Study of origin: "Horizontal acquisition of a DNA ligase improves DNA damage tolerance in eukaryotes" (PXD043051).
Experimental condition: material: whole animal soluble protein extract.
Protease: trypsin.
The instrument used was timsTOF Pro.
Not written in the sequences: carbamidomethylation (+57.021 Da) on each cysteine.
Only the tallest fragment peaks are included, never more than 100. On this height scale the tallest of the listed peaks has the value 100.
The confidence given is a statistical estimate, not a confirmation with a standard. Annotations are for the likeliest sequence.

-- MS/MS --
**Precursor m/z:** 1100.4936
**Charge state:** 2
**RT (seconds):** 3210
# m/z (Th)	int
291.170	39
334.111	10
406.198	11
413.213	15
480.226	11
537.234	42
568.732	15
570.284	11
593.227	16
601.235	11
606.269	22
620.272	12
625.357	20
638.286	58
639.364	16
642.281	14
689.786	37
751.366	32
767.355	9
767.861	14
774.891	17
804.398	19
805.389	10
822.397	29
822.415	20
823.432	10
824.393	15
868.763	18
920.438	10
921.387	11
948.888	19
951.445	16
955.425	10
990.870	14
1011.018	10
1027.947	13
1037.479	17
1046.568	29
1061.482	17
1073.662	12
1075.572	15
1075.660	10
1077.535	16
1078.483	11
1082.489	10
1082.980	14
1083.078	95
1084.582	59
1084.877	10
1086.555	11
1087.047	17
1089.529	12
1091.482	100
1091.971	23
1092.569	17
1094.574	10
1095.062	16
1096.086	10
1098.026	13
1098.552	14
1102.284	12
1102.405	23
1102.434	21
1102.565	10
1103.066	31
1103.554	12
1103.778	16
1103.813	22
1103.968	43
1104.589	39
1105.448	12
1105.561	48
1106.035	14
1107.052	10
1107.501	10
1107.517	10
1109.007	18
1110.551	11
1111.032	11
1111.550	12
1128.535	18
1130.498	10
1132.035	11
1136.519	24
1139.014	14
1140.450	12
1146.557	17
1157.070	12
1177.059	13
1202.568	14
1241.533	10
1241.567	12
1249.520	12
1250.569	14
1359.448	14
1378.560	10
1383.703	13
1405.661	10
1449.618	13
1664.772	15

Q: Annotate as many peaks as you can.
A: {"291.17": "y3", "406.20": "y4", "537.23": "y5", "638.29": "y6", "751.37": "y7", "822.40": "y8", "951.45": "y9", "804.40": "y14^2+", "593.23": "b5", "568.73": "b9^2+", "1249.52": "b10", "1378.56": "b11", "689.79": "b11^2+", "1449.62": "b12", "955.43": "b16^2+", "620.27": "y6-H2O", "805.39": "y8-NH3", "1091.48": "prec-H2O^2+", "1091.97": "prec-NH3^2+"}

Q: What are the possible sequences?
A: EFSNDREEELEAITMDSGK
Probability correct: 99%
Close rivals: none

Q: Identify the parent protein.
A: Nucleolar protein 56 (EDS130_LOCUS5960, A0A813UGU8, Adineta ricciae), residues 224 to 242 (other genes whose proteins hold it: 2).

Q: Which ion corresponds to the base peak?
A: m/z 1091.482, ion prec-H2O^2+, the whole peptide after loss of water.